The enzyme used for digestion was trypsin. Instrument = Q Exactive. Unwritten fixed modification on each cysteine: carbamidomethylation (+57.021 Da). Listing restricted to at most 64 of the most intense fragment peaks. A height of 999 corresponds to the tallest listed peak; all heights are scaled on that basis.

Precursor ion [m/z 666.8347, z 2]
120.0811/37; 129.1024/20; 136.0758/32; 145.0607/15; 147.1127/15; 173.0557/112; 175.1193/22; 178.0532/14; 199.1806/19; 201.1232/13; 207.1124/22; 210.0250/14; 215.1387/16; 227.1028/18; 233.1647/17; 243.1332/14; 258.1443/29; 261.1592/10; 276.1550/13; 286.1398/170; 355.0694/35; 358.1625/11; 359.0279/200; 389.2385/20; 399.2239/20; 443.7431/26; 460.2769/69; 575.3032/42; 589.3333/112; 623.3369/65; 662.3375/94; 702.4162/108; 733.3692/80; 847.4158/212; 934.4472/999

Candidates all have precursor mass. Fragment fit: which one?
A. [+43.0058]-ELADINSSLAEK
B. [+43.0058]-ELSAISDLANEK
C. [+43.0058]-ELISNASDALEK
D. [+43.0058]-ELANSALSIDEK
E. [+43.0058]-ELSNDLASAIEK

C - [+43.0058]-ELISNASDALEK. Matched b and y ions stand at 5 for A, 4 for B, 12 for C, 4 for D and 6 for E.

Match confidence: 90%
Annotation: y(1) (147.1127); y(2) (276.1550); y(3) (389.2385); y(4) (460.2769); y(5) (575.3032); y(6) (662.3375); y(7) (733.3692); y(8) (847.4158); y(9) (934.4472); b(1) (173.0557); b(2) (286.1398); b(3) (399.2239); y(1)-H2O (129.1024); a(1) (145.0607); a(2) (258.1443); int IS (201.1232); int LE-CO (215.1387); int LE (243.1332)